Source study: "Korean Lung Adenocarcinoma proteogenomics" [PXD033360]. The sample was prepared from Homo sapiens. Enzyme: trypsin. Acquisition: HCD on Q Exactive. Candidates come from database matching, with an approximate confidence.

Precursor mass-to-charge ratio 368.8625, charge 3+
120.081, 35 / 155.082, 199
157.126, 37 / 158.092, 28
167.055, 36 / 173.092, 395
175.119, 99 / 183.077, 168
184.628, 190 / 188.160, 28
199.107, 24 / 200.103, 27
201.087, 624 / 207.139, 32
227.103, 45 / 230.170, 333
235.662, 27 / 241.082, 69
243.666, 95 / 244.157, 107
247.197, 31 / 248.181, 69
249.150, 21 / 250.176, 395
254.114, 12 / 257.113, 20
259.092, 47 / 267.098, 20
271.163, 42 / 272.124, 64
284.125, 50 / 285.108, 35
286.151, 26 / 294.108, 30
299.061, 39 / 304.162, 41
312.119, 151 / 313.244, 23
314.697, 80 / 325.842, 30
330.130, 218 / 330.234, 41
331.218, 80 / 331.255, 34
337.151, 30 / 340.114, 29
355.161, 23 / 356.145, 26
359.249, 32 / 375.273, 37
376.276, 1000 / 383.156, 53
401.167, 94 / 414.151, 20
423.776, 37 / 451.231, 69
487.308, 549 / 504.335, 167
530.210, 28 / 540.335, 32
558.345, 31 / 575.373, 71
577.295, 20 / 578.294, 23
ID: AEEAEAQK(tmt) 0.99
PTMs: a TMT 6/10/11-plex tag on K8; Chemical formula: C43[13C]4H78N11[15N]O18; Theoretical neutral mass: 1103.5662 Da; Mass error: -0.4 ppm; Explained intensity: 65%; Backbone bonds with an ion: 6 of 7; Organism: Homo sapiens; Neutral mass: 1103.566 Da; Order not fixed by the main ion series: A1-E2
Fragment assignments:
173.092 a2
183.077 b2-H2O
200.103 AQ internal
201.087 b2
230.170 tag ion
241.082 EE-H2O internal
244.157 y2-NH3++
254.114 AEA-H2O internal
259.092 EE internal
272.124 AEA internal
312.119 b3-H2O
330.130 b3
359.249 y1-NH3
376.276 y1
383.156 b4-H2O
401.167 b4
487.308 y2-NH3
504.335 y2
530.210 b5
558.345 y3-NH3
575.373 y3